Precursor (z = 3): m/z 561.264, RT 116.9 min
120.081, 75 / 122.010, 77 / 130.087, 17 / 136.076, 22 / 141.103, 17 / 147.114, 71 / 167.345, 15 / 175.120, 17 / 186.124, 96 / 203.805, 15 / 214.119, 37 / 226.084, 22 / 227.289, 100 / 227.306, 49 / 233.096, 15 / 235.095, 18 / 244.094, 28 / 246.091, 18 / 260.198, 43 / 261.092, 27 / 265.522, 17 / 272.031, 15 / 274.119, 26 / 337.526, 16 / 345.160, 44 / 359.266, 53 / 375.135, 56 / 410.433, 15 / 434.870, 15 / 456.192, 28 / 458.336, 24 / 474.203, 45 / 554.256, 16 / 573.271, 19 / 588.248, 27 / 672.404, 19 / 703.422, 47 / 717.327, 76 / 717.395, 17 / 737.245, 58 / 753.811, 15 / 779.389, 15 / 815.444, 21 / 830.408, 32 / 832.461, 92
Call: NVMENC(mmts)IENMVVLK, very strong, 99%
Monoisotopic mass: 1680.7707 Da
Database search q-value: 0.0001
Fragment matches: 130.087 y1-NH3, 147.114 y1, 186.124 a2, 214.119 b2, 226.084 EN-H2O internal, 233.096 ME-CO internal, 244.094 EN internal, 246.091 NM internal, 260.198 y2, 261.092 ME internal, 345.160 b3, 359.266 y3, 375.135 MEN internal, 456.192 b4-H2O, 458.336 y4, 474.203 b4, 588.248 b5, 703.422 y6, 737.245 b6, 815.444 y7-NH3, 832.461 y7

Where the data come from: The material is from Arabidopsis thaliana. Conditions of this sample: strain: Col-0; material: seedlings, 7-day-old; extract: streptavidin pull-down of biotinylated proteins, on-bead trypsin digest. Proteins were digested with trypsin. Fragment spectra were generated by HCD and measured on Orbitrap Exploris 480.